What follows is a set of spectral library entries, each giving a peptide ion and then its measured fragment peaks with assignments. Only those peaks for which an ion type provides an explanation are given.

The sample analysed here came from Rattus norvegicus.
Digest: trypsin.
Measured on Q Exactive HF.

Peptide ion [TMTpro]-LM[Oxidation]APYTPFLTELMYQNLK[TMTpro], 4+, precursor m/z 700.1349
<120.08, 53.4> imm F
<136.08, 41.5> imm Y
<217.13, 12.7> internal-PF-28
<231.10, 5.0> internal-TE
<233.13, 11.0> internal-PY-28
<245.13, 14.5> internal-PF
<261.12, 4.9> internal-PY
<292.13, 5.9> internal-YQ
<305.21, 10.8> intact tag
<344.16, 6.2> internal-PYT-18
<344.18, 5.7> internal-LTE
<358.21, 9.6> internal-PFL
<362.17, 9.9> internal-PYT
<418.30, 19.5> b1
<451.32, 100.0> y1
<459.26, 5.5> internal-TPFL
<501.34, 4.9> b2-64
<564.40, 34.1> y2
<565.33, 41.2> b2
<572.37, 14.0> b3-64
<588.30, 10.4> internal-PFLTE
<608.38, 6.6> a3
<636.37, 82.5> b3
<661.42, 7.1> y3-17
<678.45, 28.8> y3
<733.42, 5.9> b4
<789.48, 14.1> y4-17
<806.51, 10.9> y4
<896.49, 20.1> b5
<933.54, 9.7> b6-64
<969.57, 13.0> y5
<979.52, 9.5> b6-18
<997.54, 53.7> b6
<1100.61, 7.6> y6
<1241.65, 7.9> b8
<1336.73, 4.2> b9-18
<1437.78, 4.9> b10-18
<1566.82, 8.3> b11-18
Estimated probability: 99%

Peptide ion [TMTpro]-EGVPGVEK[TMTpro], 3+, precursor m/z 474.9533
<254.15, 12.5> internal-GVP
<305.21, 70.1> intact tag
<406.26, 8.7> a1
<434.26, 38.3> b1
<451.32, 100.0> y1
<491.28, 81.4> b2
<562.35, 98.7> a3
<580.36, 59.8> y2
<590.35, 85.0> b3
<679.43, 11.5> y3
<736.45, 34.4> y4
<744.42, 37.7> b5
<833.51, 18.7> y5
Estimated probability: 99%

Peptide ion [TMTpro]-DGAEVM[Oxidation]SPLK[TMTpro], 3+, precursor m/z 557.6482
<305.21, 24.3> intact tag
<420.24, 21.2> b1
<451.32, 100.0> y1
<520.30, 6.9> a3
<548.30, 71.2> b3
<564.40, 52.2> y2
<661.45, 8.2> y3
<677.34, 19.1> b4
<776.41, 9.2> b5
<859.45, 15.1> b6-64
Estimated probability: 99%

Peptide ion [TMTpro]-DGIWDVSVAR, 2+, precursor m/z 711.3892
<112.09, 1.2> imm R-17
<158.09, 2.3> y1-17
<159.09, 2.5> imm W
<175.12, 15.0> y1
<229.13, 4.5> y2-17
<246.16, 2.5> y2
<305.21, 1.3> intact tag
<328.20, 1.3> y3-17
<345.22, 1.4> y3
<420.24, 7.6> b1
<432.26, 3.6> y4
<477.26, 3.9> b2
<513.31, 1.3> y5-18
<531.32, 44.2> y5
<562.35, 3.4> a3
<590.35, 12.7> b3
<629.33, 1.5> y6-17
<646.35, 3.4> y6
<776.43, 4.5> b4
<832.43, 5.4> y7
<891.45, 24.3> b5
<945.52, 1.3> y8
<984.53, 1.1> y9-18
<990.52, 3.7> b6
<1002.54, 49.1> y9
<1059.54, 5.2> b7-18
<1077.55, 5.3> b7
<1158.61, 1.4> b8-18
<1421.77, 100.0> prec
Estimated probability: 99%